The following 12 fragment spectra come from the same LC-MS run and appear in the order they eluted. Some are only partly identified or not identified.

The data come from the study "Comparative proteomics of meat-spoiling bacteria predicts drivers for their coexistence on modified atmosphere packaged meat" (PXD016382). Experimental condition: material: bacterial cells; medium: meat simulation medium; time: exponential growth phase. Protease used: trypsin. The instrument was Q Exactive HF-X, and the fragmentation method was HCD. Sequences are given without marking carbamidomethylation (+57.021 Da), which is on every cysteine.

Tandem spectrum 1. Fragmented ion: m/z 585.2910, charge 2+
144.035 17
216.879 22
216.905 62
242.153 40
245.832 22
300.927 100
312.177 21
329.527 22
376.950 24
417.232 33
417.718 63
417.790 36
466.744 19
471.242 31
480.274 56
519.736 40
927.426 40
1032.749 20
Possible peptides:
- IQANM[+15.9949]DPAHR selected as M+1 (prob. 50%)
Precursor neutral mass: 1168.567 Da (M+1 peak)
Fragment annotation: b_2 at 242.153; y_2 at 312.177; y_4 at 480.274; y_8 at 927.426

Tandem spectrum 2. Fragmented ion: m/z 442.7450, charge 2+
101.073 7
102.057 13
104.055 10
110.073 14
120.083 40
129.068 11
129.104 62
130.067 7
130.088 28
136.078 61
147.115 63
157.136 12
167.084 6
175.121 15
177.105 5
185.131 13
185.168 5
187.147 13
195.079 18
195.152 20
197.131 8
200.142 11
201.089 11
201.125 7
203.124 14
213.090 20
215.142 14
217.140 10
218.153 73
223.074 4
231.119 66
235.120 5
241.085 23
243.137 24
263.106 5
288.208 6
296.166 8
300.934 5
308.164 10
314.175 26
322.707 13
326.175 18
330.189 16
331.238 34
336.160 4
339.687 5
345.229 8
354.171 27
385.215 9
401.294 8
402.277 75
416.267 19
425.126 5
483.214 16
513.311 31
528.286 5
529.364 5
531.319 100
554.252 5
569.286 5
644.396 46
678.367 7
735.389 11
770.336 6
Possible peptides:
- E[-18.0106]EIEALAK (prob. 45%)
- EE[-18.0106]IEALAK (prob. 45%)
Precursor neutral mass: 883.475 Da
Fragment annotation for the leading candidate: immonium E at 102.057; y_1-H2O at 129.104; y_1-NH3 at 130.088; y_1 at 147.115; internal AL-CO at 157.136; internal AL at 185.131; y_2-H2O at 200.142; internal EA at 201.089; y_2-NH3 at 201.125; a_2 at 213.090; internal EI-CO at 215.142; y_2 at 218.153; b_2-H2O at 223.074; b_2 at 241.085; internal EI at 243.137; internal IEA-H2O at 296.166; internal IEA at 314.175; y_6 2+ at 322.707; a_3 at 326.175; y_3 at 331.238; b_3-H2O at 336.160; b_3 at 354.171; internal EALA at 385.215; y_4 at 402.277; b_4 at 483.214; y_5-H2O at 513.311; y_5 at 531.319; b_5 at 554.252

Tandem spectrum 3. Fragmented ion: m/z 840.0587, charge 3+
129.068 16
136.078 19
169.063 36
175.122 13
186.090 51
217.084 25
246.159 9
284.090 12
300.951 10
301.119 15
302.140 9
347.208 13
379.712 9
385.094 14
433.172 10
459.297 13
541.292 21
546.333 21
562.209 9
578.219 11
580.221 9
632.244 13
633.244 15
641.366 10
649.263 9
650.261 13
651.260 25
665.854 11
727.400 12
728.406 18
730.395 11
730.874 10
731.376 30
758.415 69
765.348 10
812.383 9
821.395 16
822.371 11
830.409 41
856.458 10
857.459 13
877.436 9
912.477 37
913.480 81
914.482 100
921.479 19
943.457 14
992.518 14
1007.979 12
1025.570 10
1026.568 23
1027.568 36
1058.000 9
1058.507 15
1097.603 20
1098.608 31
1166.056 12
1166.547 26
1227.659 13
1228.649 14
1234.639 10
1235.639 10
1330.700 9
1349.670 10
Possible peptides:
- GQDTTEMIQYDGNAAYPDSPSKK selected as M+2 (prob. 85%)
Modifications: none
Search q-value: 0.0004
Precursor neutral mass: 2517.154 Da (M+2 peak)
Fragment annotation: immonium Y at 136.078; b_2-NH3 at 169.063; b_2 at 186.090; b_3-NH3 at 284.090; b_3 at 301.119; y_7 2+ at 379.712; y_4 at 459.297; y_5 at 546.333; y_7 at 758.415; y_15-NH3 2+ at 812.383; y_16 2+ at 877.436; y_8 at 921.479; y_9 at 992.518; y_19 2+ at 1058.000; y_19 2+ isotope at 1058.507

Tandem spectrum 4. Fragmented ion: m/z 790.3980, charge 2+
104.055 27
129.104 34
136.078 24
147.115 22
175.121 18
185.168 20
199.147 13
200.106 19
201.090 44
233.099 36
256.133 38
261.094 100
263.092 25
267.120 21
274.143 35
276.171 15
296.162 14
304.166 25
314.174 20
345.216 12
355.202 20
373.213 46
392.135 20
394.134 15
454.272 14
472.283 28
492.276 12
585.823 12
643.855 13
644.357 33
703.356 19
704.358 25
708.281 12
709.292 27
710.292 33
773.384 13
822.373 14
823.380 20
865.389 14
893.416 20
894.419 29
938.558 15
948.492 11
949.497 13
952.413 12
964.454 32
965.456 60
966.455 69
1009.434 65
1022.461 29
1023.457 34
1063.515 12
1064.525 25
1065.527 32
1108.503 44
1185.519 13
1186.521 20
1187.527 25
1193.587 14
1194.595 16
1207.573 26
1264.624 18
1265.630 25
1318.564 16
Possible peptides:
- SSVVVVGTQW[+31.9898]GDEGK (prob. 80%)
Precursor neutral mass: 1578.781 Da
Fragment annotation: y_1-H2O at 129.104; y_1 at 147.115; b_3-H2O at 256.133; b_3 at 274.143; a_4 at 345.216; b_4-H2O at 355.202; b_4 at 373.213; b_5-H2O at 454.272; b_5 at 472.283; y_13 2+ at 703.356; y_8 at 952.413; y_9 at 1009.434; y_10 at 1108.503; y_11 at 1207.573

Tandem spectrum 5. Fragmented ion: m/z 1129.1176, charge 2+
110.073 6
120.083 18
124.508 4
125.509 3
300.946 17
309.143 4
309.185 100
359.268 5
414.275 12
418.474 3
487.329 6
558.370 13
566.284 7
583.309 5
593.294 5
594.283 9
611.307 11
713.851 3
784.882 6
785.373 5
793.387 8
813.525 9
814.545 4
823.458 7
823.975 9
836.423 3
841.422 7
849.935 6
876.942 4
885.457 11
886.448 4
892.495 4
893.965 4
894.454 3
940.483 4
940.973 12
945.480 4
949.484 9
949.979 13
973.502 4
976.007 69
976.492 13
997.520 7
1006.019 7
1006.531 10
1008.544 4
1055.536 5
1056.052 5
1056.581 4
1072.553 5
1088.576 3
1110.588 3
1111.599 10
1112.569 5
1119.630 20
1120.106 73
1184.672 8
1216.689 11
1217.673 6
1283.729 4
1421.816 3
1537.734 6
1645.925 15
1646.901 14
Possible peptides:
- QITMHPGAHVGAGADAAIAQIVK selected as M+1 (prob. 99%)
Modifications: none
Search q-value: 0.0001
Precursor neutral mass: 2256.221 Da (M+1 peak)
Fragment annotation: immonium H at 110.073; y_3 at 359.268; y_4 at 487.329; y_5 at 558.370; a_5 at 583.309; b_5-H2O at 593.294; b_5-NH3 at 594.283; b_5 at 611.307; b_15-NH3 2+ at 713.851; b_17-NH3 2+ at 784.882; b_17 2+ at 793.387; y_8 at 813.525; y_18 2+ at 823.458; b_8 at 836.423; b_18-NH3 2+ at 841.422; b_18 2+ at 849.935; b_19-NH3 2+ at 876.942; b_19 2+ at 885.457; b_20-H2O 2+ at 940.483; b_20-NH3 2+ at 940.973; b_20 2+ at 949.484; b_20 2+ isotope at 949.979; b_21-NH3 2+ at 997.520; b_21 2+ at 1006.019; b_22 2+ at 1055.536; y_22-NH3 2+ at 1056.052; b_10 at 1072.553; precursor-NH3 2+ at 1120.106; y_13 at 1184.672; y_14 at 1283.729; y_18 at 1645.925

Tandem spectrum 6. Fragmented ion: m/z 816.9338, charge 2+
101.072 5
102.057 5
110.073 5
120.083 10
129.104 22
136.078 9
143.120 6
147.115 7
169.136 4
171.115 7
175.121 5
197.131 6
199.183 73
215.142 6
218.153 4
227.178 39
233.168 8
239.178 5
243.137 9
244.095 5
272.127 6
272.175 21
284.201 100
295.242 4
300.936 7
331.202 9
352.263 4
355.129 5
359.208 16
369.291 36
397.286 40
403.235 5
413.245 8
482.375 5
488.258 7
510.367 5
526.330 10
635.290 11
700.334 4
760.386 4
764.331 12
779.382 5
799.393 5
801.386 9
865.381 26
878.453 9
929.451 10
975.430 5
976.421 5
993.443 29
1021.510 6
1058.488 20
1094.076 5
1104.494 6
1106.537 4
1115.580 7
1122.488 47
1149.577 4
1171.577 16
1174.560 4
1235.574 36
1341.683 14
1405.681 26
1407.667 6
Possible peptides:
- IIGLLEQTEM[+15.9949]ESPR selected as M+1 (prob. 99%)
Modifications: oxidation on M10
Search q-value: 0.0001
Precursor neutral mass: 1631.853 Da (M+1 peak)
Fragment annotation: immonium Q at 101.072; immonium E at 102.057; internal IG-CO at 143.120; internal IG at 171.115; y_1 at 175.121; a_2 at 199.183; internal LE-CO at 215.142; b_2 at 227.178; internal LE at 243.137; y_2 at 272.175; b_3 at 284.201; y_3 at 359.208; a_4 at 369.291; b_4 at 397.286; internal GLLE at 413.245; a_5 at 482.375; b_5 at 510.367; y_5 at 635.290; y_6-CH4SO at 700.334; y_6 at 764.331; y_7-CH4SO at 801.386; y_7 at 865.381; y_8-H2O at 975.430; y_8-NH3 at 976.421; y_8 at 993.443; y_9-CH4SO at 1058.488; y_9 at 1122.488; y_10-CH4SO at 1171.577; y_10 at 1235.574; y_12-CH4SO at 1341.683; y_12 at 1405.681

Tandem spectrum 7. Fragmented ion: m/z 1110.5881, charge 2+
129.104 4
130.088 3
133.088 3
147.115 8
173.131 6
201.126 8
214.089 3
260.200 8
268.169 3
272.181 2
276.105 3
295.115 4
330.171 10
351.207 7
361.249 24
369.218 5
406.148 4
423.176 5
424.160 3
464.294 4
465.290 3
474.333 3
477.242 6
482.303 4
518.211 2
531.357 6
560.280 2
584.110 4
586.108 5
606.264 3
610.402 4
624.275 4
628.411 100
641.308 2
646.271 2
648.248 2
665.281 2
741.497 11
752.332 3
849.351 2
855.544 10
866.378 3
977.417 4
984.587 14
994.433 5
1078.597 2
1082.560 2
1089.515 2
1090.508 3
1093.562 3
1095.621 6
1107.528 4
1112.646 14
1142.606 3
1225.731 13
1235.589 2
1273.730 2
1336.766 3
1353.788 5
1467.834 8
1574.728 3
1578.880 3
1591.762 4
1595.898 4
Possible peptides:
- SLEFM[+15.9949]QNQLQENLPGLTIK selected as M+1 (prob. 99%)
Modifications: oxidation on M5
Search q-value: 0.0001
Precursor neutral mass: 2219.162 Da (M+1 peak)
Fragment annotation: y_1-H2O at 129.104; y_1-NH3 at 130.088; y_1 at 147.115; a_2 at 173.131; b_2 at 201.126; y_2 at 260.200; internal LPG at 268.169; internal M[+15.9949]Q at 276.105; internal FM[+15.9949] at 295.115; b_3 at 330.171; y_3 at 361.249; internal PGLT at 369.218; internal EFM[+15.9949]-H2O at 406.148; internal FM[+15.9949]Q at 423.176; internal EFM[+15.9949] at 424.160; y_4 at 474.333; b_4 at 477.242; internal PGLTI at 482.303; internal M[+15.9949]QNQ at 518.211; y_5 at 531.357; b_5-CH4SO at 560.280; b_5-H2O at 606.264; y_6-H2O at 610.402; b_5 at 624.275; y_6 at 628.411; y_7 at 741.497; b_6 at 752.332; b_7-NH3 at 849.351; y_8 at 855.544; b_7 at 866.378; b_8-NH3 at 977.417; y_9 at 984.587; b_9-H2O at 1089.515; b_9-NH3 at 1090.508; y_10-NH3 at 1095.621; b_9 at 1107.528; y_10 at 1112.646; y_11 at 1225.731; b_10 at 1235.589; y_12-NH3 at 1336.766; y_12 at 1353.788; y_13 at 1467.834; b_13-NH3 at 1574.728; y_14-NH3 at 1578.880; b_13 at 1591.762; y_14 at 1595.898

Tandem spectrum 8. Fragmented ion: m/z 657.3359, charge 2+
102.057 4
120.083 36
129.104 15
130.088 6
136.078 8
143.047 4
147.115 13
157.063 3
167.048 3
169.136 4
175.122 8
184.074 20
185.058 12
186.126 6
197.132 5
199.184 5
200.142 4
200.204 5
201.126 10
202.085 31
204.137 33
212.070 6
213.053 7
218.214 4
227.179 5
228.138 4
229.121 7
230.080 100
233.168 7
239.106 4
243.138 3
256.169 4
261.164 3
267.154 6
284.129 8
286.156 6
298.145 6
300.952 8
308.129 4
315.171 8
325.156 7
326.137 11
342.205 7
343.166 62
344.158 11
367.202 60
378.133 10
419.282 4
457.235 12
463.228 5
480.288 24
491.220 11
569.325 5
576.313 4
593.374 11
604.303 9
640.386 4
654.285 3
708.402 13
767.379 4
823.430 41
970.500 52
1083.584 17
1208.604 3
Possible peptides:
- NDLFDDLLYGK selected as M+1 (prob. 99%)
Modifications: none
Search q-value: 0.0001
Precursor neutral mass: 1312.657 Da (M+1 peak)
Fragment annotation: immonium F at 120.083; y_1-H2O at 129.104; y_1-NH3 at 130.088; immonium Y at 136.078; y_1 at 147.115; y_2-H2O at 186.126; internal LL-CO at 199.184; internal DL-CO at 201.126; a_2 at 202.085; y_2 at 204.137; b_2-H2O at 212.070; b_2-NH3 at 213.053; internal LL at 227.179; internal DL at 229.121; b_2 at 230.080; internal LF-CO at 233.168; internal LF at 261.164; a_3 at 315.171; b_3-H2O at 325.156; b_3-NH3 at 326.137; internal DLL at 342.205; b_3 at 343.166; y_3 at 367.202; internal FDD at 378.133; internal DDLL at 457.235; y_4 at 480.288; internal DLFD at 491.220; y_5 at 593.374; y_6 at 708.402; y_7 at 823.430; y_8 at 970.500; y_9 at 1083.584

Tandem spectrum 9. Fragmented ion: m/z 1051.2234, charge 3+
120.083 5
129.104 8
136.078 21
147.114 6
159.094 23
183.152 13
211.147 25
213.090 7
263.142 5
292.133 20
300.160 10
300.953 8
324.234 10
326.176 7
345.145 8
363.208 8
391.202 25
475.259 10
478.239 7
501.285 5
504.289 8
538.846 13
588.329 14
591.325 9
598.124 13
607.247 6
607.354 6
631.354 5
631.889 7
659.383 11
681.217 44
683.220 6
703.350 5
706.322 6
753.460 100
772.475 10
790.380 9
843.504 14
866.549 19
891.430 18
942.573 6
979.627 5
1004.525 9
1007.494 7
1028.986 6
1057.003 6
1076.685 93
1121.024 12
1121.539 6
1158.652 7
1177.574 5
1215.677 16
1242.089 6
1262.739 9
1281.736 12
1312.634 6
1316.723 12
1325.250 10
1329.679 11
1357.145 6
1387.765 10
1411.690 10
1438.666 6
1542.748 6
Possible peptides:
- SGEAFDVSYDKLVMTTGSWPIIPPIEGIK selected as M+1 (prob. 90%)
Modifications: none
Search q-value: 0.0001
Precursor neutral mass: 3150.648 Da (M+1 peak)
Fragment annotation: immonium F at 120.083; y_1-H2O at 129.104; immonium Y at 136.078; y_1 at 147.114; immonium W at 159.094; internal IEG at 300.160; internal PII at 324.234; b_4 at 345.145; y_10 2+ at 538.846; b_6 at 607.247; internal PPIEGI at 607.354; y_11 2+ at 631.889; y_7 at 753.460; y_8 at 866.549; y_9 at 979.627; b_19-H2O 2+ at 1028.986; y_10 at 1076.685; b_12 at 1312.634; b_13 at 1411.690; b_14 at 1542.748

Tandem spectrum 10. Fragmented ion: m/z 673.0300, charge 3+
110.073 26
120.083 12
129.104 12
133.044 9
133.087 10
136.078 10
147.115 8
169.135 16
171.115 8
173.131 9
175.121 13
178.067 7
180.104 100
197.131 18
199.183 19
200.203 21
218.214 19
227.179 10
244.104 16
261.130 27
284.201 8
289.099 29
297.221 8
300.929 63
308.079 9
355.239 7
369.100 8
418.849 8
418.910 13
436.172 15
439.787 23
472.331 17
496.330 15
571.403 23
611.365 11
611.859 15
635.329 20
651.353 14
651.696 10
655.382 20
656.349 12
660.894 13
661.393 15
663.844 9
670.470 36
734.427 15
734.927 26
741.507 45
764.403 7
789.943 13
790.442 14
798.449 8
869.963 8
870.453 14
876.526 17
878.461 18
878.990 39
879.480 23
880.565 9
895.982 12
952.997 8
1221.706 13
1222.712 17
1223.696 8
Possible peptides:
- IM[+15.9949]CQFVDDIHAVVALLR selected as M+1 (prob. 99%)
Modifications: oxidation on M2
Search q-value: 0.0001
Precursor neutral mass: 2016.068 Da (M+1 peak)
Fragment annotation: immonium H at 110.073; immonium F at 120.083; immonium C(cam) at 133.044; y_1 at 175.121; b_2-CH4SO at 197.131; b_2 at 261.130; internal VAL at 284.201; internal CQF at 436.172; y_8 2+ at 439.787; y_4 at 472.331; y_9 2+ at 496.330; y_5 at 571.403; y_11 2+ at 611.365; y_12 2+ at 660.894; y_12 2+ isotope at 661.393; y_6 at 670.470; y_13 2+ at 734.427; y_13 2+ isotope at 734.927; y_7 at 741.507; y_14-NH3 2+ at 789.943; y_14-NH3 2+ isotope at 790.442; y_14 2+ at 798.449; y_15-NH3 2+ at 869.963; y_11 at 1221.706; y_11 isotope at 1222.712

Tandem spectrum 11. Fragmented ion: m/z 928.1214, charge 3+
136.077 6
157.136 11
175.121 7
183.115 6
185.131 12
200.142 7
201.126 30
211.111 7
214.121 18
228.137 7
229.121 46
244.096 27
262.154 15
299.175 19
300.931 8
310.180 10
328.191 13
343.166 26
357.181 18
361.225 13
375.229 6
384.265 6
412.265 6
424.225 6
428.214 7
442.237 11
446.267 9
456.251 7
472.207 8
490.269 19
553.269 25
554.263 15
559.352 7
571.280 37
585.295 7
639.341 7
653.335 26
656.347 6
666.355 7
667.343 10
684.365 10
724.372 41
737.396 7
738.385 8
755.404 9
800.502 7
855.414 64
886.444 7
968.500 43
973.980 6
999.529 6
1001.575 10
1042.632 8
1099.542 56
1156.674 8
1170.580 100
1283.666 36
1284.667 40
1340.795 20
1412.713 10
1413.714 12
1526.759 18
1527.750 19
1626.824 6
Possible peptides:
- DSGQWHYSNDNYSLLAGIIEQVSGK selected as M+1 (prob. 45%)
- LEQASEVNEVLSIIDEADMSAYLNE (prob. 5%)
Precursor neutral mass: 2781.342 Da (M+1 peak)
Fragment annotation for the leading candidate: immonium Y at 136.077; y_10 at 1001.575

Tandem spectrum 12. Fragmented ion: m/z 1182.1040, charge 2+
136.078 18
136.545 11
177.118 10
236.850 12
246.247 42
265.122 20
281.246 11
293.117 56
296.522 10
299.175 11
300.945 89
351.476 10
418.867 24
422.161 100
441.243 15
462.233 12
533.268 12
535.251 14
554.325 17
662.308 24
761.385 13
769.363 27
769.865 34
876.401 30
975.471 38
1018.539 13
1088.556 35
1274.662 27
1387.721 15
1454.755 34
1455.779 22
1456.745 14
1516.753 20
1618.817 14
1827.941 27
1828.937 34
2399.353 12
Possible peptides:
- YEELPLTELWLVDVEAGEEK selected as M+1 (prob. 90%)
Modifications: none
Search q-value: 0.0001
Precursor neutral mass: 2362.193 Da (M+1 peak)
Fragment annotation: immonium Y at 136.078; a_2 at 265.122; b_2 at 293.117; b_3 at 422.161; internal PLTEL at 554.325; y_6 at 662.308; y_8 at 876.401; b_8 at 975.471; b_9 at 1088.556; b_11 at 1387.721; y_13 at 1516.753; y_16 at 1827.941; y_16 isotope at 1828.937